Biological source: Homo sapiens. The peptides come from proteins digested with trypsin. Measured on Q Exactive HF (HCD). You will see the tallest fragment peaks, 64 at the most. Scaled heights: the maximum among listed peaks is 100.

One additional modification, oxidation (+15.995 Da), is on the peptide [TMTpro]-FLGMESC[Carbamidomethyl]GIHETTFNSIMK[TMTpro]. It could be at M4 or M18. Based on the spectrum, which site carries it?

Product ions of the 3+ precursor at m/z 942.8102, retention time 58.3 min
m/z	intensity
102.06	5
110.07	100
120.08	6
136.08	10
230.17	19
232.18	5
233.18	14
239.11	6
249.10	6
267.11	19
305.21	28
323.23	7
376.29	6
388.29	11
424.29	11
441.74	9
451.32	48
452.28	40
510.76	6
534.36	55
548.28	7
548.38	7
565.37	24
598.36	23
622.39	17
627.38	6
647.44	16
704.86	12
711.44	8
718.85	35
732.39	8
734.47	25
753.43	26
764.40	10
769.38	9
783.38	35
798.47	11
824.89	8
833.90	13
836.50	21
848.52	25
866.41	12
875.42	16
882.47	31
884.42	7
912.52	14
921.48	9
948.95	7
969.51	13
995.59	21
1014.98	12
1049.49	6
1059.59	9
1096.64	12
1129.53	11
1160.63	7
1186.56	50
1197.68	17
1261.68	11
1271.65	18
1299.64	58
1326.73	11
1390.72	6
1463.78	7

Localization to M18 is in line with b10++ at 718.85, b8+ at 1186.56 and b9+ at 1299.64; localization to M4 is not. Modification site M18, peptide [TMTpro]-FLGMESC[Carbamidomethyl]GIHETTFNSIM[Oxidation]K[TMTpro].

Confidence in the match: 99%
Peaks accounted for:
- Imm-E, 102.06
- Imm-H, 110.07
- Imm-F, 120.08
- internal-HE-CO, 239.11
- internal-HE-H2O, 249.10
- internal-HE, 267.11
- cleaved tag, 305.21
- a1+, 424.29
- y1+, 451.32
- b1+, 452.28
- y2-CH4SO+, 534.36
- b2+, 565.37
- y2+, 598.36
- b3+, 622.39
- y3-CH4SO+, 647.44
- y3+, 711.44
- b10++, 718.85
- y10-CH4SO++, 732.39
- y4-CH4SO+, 734.47
- b4+, 753.43
- y10++, 764.40
- b11++, 783.38
- y4+, 798.47
- b12-H2O++, 824.89
- b12++, 833.90
- y5-CH4SO+, 848.52
- b13-H2O++, 875.42
- b5+, 882.47
- b13++, 884.42
- y5+, 912.52
- precursor-CH4SO+++, 921.48
- b14-H2O++, 948.95
- b6+, 969.51
- y6-CH4SO+, 995.59
- b15++, 1014.98
- b16-H2O++, 1049.49
- y6+, 1059.59
- y7-CH4SO+, 1096.64
- b7+, 1129.53
- y7+, 1160.63
- b8+, 1186.56
- y8-CH4SO+, 1197.68
- y8+, 1261.68
- a9+, 1271.65
- b9+, 1299.64
- y9-CH4SO+, 1326.73
- y9+, 1390.72
- y10-CH4SO+, 1463.78